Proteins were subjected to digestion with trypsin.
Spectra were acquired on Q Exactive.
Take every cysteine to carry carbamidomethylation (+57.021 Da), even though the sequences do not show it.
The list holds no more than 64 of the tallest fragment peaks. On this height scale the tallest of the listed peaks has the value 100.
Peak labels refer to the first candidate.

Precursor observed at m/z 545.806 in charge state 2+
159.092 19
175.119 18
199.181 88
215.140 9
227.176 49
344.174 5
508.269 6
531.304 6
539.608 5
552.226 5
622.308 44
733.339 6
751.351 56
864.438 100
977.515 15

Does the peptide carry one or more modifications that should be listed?
Modifications to report: none.

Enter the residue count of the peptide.
Residue count: 8.

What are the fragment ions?
y6 864.438
a2 199.181
y5 751.351
b2 227.176
y4 622.308
imm W 159.092
y1 175.119
y7 977.515
y5-H2O 733.339
y3 508.269
y2-NH3 344.174

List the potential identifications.
1. LLIENFWR 99%

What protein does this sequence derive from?
Threonine--tRNA ligase (thrS, A0A0K2G831, Nitrospira moscoviensis), residues 274 to 281 (shared; other genes: 1).